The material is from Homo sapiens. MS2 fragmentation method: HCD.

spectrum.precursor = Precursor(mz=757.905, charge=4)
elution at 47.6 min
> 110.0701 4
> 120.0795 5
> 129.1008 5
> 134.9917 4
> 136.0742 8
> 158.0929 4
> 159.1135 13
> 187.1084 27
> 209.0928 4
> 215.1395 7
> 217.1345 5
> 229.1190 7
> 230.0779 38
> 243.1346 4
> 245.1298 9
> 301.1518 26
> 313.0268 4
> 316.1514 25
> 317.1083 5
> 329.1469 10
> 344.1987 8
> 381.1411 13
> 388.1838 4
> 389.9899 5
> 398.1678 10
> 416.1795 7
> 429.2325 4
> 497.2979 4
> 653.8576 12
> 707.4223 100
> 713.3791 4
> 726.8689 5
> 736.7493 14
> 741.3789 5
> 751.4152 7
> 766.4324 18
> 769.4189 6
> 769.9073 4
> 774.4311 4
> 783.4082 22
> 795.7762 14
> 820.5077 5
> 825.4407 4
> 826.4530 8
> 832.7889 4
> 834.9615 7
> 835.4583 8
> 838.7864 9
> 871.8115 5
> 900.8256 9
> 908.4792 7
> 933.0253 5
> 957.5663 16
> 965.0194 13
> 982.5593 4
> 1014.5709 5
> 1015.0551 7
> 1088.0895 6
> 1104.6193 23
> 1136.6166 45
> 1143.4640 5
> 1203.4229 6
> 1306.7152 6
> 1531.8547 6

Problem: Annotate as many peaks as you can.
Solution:
- y6, 707.4223
- y7, 820.5077
- y8, 957.5663
- y11, 1306.7152
- y11²⁺, 653.8576
- y13, 1531.8547
- y13²⁺, 766.4324
- y14²⁺, 834.9615
- y15²⁺, 908.4792
- y16²⁺, 965.0194
- y18²⁺, 1088.0895
- y19²⁺, 1136.6166
- y20³⁺, 795.7762
- y21³⁺, 838.7864
- y22³⁺, 871.8115
- y23³⁺, 900.8256
- b3, 230.0779
- b4, 329.1469
- b5, 416.1795
- y14-NH3²⁺, 826.4530
- y16-CH4SO²⁺, 933.0253
- y19-CH4SO²⁺, 1104.6193
- b5-H2O, 398.1678
- a4, 301.1518
- a5, 388.1838
- VS-CO internal, 159.1135
- VS internal, 187.1084
- EL-CO internal, 215.1395
- PF-CO internal, 217.1345
- VE internal, 229.1190
- EL internal, 243.1346
- PF internal, 245.1298
- SVE internal, 316.1514
- PFV internal, 344.1987
- PFVLM(ox)H internal, 741.3789
- H immonium, 110.0701
- F immonium, 120.0795
- y14²⁺+i, 835.4583

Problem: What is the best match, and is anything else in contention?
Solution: GGDVSVELPFVLM(ox)HPKPHDHIPLPRPQ - 99%

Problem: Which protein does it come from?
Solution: Beta-arrestin-2 (ARRB2, P32121), residues 333 to 359.